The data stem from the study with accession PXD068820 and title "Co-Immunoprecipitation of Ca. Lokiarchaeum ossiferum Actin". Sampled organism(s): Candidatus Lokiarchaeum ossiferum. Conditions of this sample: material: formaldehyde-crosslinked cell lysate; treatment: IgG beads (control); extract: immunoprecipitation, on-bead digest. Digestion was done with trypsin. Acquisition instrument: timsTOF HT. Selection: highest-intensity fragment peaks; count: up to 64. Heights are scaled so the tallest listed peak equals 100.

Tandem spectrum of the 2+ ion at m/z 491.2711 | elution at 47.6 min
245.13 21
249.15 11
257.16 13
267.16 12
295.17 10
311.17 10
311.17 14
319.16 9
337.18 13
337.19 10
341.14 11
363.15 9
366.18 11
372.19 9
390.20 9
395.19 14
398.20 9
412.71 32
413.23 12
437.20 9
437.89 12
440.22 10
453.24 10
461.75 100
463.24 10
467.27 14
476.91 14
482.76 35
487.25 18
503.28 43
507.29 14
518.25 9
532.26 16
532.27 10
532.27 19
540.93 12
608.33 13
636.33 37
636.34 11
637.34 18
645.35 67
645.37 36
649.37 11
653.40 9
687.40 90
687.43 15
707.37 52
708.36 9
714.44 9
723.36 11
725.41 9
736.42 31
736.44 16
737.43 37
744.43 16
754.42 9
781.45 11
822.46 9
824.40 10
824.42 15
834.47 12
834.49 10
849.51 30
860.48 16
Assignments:
319.16 → y3
390.20 → y4
503.28 → y5
687.40 → y7
834.47 → y8
366.18 → b3
372.19 → y4-H2O
645.37 → b6-H2O
482.76 → prec-NH3++
Possible sequences:
1. FFAILADGK 99%
Modified residues: none | Formula: C48H72N10O12 | Theoretical neutral mass: 980.5331 Da | Explained intensity: 21% | Bond coverage: 6 of 8 | Source protein: MoaD/ThiS family protein (NEF87_001214, A0ABY6HQS6) | Protein positions: 37-45